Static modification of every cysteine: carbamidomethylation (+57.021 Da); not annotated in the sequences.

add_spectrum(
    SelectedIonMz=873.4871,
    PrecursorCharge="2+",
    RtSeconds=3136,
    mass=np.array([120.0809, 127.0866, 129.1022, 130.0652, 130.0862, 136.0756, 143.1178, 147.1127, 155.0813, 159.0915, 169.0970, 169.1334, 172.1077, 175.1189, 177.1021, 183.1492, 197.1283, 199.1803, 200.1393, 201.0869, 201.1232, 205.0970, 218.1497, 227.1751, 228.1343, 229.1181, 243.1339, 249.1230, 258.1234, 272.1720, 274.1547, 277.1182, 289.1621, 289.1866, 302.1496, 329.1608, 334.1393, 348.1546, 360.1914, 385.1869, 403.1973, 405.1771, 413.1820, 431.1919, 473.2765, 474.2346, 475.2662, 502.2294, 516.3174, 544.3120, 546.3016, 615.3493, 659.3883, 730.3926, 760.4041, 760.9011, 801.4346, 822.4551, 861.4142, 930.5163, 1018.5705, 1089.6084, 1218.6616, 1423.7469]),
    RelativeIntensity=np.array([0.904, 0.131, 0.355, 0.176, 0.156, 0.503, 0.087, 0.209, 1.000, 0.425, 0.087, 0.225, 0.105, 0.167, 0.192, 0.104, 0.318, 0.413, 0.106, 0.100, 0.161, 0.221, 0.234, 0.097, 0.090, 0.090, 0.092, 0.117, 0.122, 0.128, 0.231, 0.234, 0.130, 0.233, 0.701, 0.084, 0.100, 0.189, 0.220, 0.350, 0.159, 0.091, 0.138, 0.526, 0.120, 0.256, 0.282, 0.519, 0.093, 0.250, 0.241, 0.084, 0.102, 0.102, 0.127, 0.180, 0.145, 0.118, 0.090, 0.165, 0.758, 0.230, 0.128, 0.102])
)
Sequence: LIPGFEAPVYIAWAAK
Confidence in the match: 0.99
Chemical formula: C87H128N18O20 | Monoisotopic mass: 1744.9552 Da | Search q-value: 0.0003 | Neutral mass: 1744.960 Da | Residues whose order the peaks leave open: P3-F5, P8-V9
Peak assignments: 120.0809 imm. F | 129.1022 y1-H2O+ | 130.0862 y1-NH3+ | 136.0756 imm. Y | 147.1127 y1+ | 159.0915 imm. W | 199.1803 a2+ | 200.1393 y2-H2O+ | 201.1232 y2-NH3+ | 218.1497 y2+ | 227.1751 b2+ | 289.1866 y3+ | 302.1496 int. PGF | 329.1608 int. AWA | 334.1393 int. GFE | 348.1546 int. FEA | 360.1914 int. PVY | 405.1771 int. GFEA | 431.1919 int. PGFE | 473.2765 int. PVYI | 475.2662 y4+ | 502.2294 int. PGFEA | 544.3120 int. PVYIA | 546.3016 y5+ | 659.3883 y6+ | 730.3926 int. PVYIAW | 760.4041 y14++ | 760.9011 y14++ isotope | 822.4551 y7+ | 1018.5705 y9+ | 1089.6084 y10+ | 1218.6616 y11+

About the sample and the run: Cleaved with trypsin. The instrument was Q Exactive, and the fragmentation method was HCD.